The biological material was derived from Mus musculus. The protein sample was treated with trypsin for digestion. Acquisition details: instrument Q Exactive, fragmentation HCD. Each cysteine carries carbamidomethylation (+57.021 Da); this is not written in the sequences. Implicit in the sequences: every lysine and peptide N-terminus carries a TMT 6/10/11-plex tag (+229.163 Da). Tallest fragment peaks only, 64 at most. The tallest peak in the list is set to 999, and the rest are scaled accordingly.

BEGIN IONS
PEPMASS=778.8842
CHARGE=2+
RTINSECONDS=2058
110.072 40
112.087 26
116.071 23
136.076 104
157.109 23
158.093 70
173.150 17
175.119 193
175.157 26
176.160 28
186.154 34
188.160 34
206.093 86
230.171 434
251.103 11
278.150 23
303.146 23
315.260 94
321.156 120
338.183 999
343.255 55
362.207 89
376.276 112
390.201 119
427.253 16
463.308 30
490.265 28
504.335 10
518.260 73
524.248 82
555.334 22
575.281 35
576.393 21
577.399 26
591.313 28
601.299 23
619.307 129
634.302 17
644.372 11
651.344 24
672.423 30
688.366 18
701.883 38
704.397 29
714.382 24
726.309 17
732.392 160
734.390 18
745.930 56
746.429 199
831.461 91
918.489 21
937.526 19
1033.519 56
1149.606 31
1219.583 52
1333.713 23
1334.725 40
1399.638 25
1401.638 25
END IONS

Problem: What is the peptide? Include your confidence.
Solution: CQTLVSDADYR
Match confidence: 99%

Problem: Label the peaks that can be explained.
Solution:
175.119: y1
338.183: y2
524.248: y4
726.309: y6
390.201: b1
518.260: b2
619.307: b3
732.392: b4
831.461: b5
918.489: b6
1033.519: b7
1219.583: b9
157.109: y1-18
158.093: y1-17
321.156: y2-17
575.281: y10-18^2+
601.299: b3-18
714.382: b4-18
362.207: a1
490.265: a2
591.313: a3
704.397: a4
112.087: Imm-R-17
136.076: Imm-Y
230.171: intact tag

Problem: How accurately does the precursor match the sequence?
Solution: The calculated m/z is 778.8825, so the error is +2.2 ppm.